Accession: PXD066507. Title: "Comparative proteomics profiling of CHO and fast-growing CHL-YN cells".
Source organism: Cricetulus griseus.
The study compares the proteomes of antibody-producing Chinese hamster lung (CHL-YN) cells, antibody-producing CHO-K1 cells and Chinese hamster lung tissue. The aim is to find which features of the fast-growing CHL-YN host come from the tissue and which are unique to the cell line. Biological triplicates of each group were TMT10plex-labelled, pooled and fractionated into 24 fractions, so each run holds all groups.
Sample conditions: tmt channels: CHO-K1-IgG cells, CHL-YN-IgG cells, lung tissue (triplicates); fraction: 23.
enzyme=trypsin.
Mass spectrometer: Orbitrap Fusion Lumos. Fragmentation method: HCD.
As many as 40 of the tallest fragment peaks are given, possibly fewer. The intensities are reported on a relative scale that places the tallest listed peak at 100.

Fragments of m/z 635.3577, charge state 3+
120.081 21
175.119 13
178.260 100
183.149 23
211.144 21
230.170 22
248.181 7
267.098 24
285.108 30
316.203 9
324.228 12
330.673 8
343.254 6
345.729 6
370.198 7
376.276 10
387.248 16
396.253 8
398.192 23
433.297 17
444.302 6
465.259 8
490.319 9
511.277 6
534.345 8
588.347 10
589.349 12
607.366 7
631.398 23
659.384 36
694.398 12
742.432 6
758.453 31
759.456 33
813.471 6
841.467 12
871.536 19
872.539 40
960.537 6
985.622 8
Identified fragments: 120.081 imm F | 230.170 intact tag | 316.203 y4^2+ | 376.276 y1 | 433.297 y2 | 444.302 b2 | 534.345 y3 | 589.349 b3-18 | 607.366 b3 | 631.398 y4 | 694.398 b4 | 813.471 a5 | 841.467 b5
Proposed peptides:
  [+229.1629]-TLYSFFSPTPTGK[+229.1629], 98%
Mods: a TMT 6/10/11-plex tag on the N-terminus and a TMT 6/10/11-plex tag on K13 | Precursor mass error: +0.8 ppm | Matched intensity: 24% | Backbone bonds with an ion: 8 of 12 | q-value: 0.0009 | Species: Cricetulus griseus | Neutral mass: 1903.051 Da | Stretches of unproven order: T1-L2, F6-T9